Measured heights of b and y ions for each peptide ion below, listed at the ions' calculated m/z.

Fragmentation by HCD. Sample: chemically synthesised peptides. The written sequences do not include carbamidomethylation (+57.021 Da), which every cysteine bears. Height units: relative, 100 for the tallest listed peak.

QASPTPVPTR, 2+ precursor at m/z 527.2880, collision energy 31
175.119(5%) y1
200.103(33%) b2
276.167(1%) y2
285.174(12%) y5(2+)
287.135(17%) b3
335.698(3%) y6(2+)
373.219(40%) y3
384.224(12%) y7(2+)
427.740(7%) y8(2+)
472.288(5%) y4
485.235(1%) b5
569.341(100%) y5
670.388(14%) y6
681.357(2%) b7
767.441(92%) y7
854.473(69%) y8
925.510(10%) y9

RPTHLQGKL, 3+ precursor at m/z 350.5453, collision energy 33
132.102(19%) y1
246.638(28%) b4(2+)
254.161(26%) b2
260.197(8%) y2
303.180(7%) b5(2+)
317.218(12%) y3
355.209(28%) b3
367.209(14%) b6(2+)
395.720(9%) b7(2+)
445.277(9%) y4
492.268(100%) b4
558.361(3%) y5
605.352(27%) b5
733.410(8%) b6
790.432(5%) b7

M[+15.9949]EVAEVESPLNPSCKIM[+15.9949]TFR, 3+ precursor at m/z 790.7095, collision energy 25
175.119(1%) y1
277.085(25%) b2
376.154(40%) b3
447.191(9%) b4
576.233(9%) b5
578.286(9%) y9(2+)
635.308(3%) y10(2+)
675.302(4%) b6
683.354(2%) y5
740.376(19%) y12(2+)
783.892(26%) y13(2+)
804.344(2%) b7
848.413(37%) y14(2+)
897.948(41%) y15(2+)
962.469(44%) y16(2+)
997.987(100%) y17(2+)
1047.522(38%) y18(2+)
1112.043(7%) y19(2+)
1155.565(10%) y9
1479.745(4%) y12

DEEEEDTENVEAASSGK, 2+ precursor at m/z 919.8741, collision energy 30
147.113(9%) y1
204.134(16%) y2
245.077(100%) b2
291.166(33%) y3
374.119(58%) b3
378.198(63%) y4
449.235(54%) y5
503.162(31%) b4
520.273(69%) y6
649.315(68%) y7
748.384(24%) y8
848.279(11%) b7
862.427(50%) y9
991.469(36%) y10
1092.517(39%) y11
1190.433(13%) b10
1207.544(61%) y12
1336.586(53%) y13
1465.629(16%) y14

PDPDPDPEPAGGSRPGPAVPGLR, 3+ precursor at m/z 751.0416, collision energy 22
175.119(6%) y1
213.087(54%) b2
288.203(2%) y2
310.140(3%) b3
425.167(69%) b4
522.219(2%) b5
610.847(2%) y13(2+)
637.246(28%) b6
694.891(20%) y15(2+)
743.334(7%) b15(2+)
759.413(4%) y16(2+)
807.939(100%) y17(2+)
865.453(4%) y18(2+)
905.424(12%) b19(2+)
913.979(98%) y19(2+)
971.492(8%) y20(2+)
1020.019(28%) y21(2+)
1077.532(5%) y22(2+)

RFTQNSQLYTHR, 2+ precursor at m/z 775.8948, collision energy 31
175.119(100%) y1
312.178(11%) y2
413.226(9%) y3
688.839(13%) b11(2+)
697.844(11%) y11(2+)
734.358(5%) b6
862.417(10%) b7
904.464(7%) y7
975.501(12%) b8
1138.564(17%) b9
1239.612(23%) b10
1247.613(10%) y10
1376.671(68%) b11
1394.681(34%) y11

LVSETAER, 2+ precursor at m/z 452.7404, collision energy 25
175.119(2%) y1
213.160(29%) b2
238.627(1%) y4(2+)
300.192(2%) b3
303.148(1%) y5(2+)
304.162(1%) y2
346.664(2%) y6(2+)
375.199(2%) y3
396.198(1%) y7(2+)
429.234(1%) b4
476.246(8%) y4
530.282(1%) b5
601.319(1%) b6
605.289(5%) y5
692.321(100%) y6
791.389(6%) y7

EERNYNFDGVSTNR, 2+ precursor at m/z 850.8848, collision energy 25
175.119(7%) y1
289.162(2%) y2
415.194(6%) b3
477.242(5%) y4
529.237(3%) b4
633.331(100%) y6
692.300(2%) b5
721.842(26%) y12(2+)
748.358(3%) y7
786.363(77%) y13(2+)
806.343(2%) b6
895.427(5%) y8
953.411(2%) b7
1009.470(6%) y9
1068.438(72%) b8
1172.533(3%) y10
1224.528(6%) b10
1286.576(5%) y11
1311.560(3%) b11
1412.608(2%) b12
1526.651(5%) b13

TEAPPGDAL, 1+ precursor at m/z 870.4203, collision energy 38
132.102(2%) y1
203.139(3%) y2
231.098(20%) b2
302.135(7%) b3
318.166(1%) y3
375.187(2%) y4
399.187(1%) b4
472.240(58%) y5
569.293(100%) y6
668.289(1%) b7

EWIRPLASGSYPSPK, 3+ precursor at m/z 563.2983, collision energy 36
147.113(19%) y1
244.166(100%) y2
316.129(6%) b2
331.198(15%) y3
428.250(67%) y4
585.314(6%) b4
591.314(23%) y5
630.341(15%) y12(2+)
678.346(17%) y6
686.883(22%) y13(2+)
735.367(31%) y7
822.399(26%) y8
893.436(16%) y9

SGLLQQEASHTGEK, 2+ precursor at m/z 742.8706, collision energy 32
258.145(100%) b3
333.177(11%) y3
371.229(18%) b4
434.225(26%) y4
499.287(9%) b5
557.760(11%) y10(2+)
571.283(12%) y5
614.302(20%) y11(2+)
658.315(37%) y6
729.353(41%) y7
858.395(34%) y8
986.454(56%) y9
1114.512(44%) y10
1227.596(17%) y11

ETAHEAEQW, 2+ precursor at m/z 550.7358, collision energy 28
205.097(100%) y1
231.098(2%) b2
302.135(1%) b3
320.140(1%) b6(2+)
333.156(11%) y2
384.662(4%) b7(2+)
439.194(12%) b4
448.691(5%) b8(2+)
462.198(1%) y3
568.236(20%) b5
639.273(26%) b6
662.278(1%) y5
768.316(66%) b7
799.337(1%) y6
870.374(2%) y7
896.374(71%) b8
971.422(1%) y8

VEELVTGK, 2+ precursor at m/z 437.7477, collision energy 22
147.113(23%) y1
202.629(1%) y4(2+)
204.134(8%) y2
229.118(100%) b2
259.171(1%) y5(2+)
305.182(22%) y3
323.692(1%) y6(2+)
358.161(13%) b3
388.213(3%) y7(2+)
404.250(15%) y4
471.245(5%) b4
517.334(19%) y5
570.313(1%) b5
646.377(100%) y6
671.361(1%) b6
728.383(1%) b7
775.420(41%) y7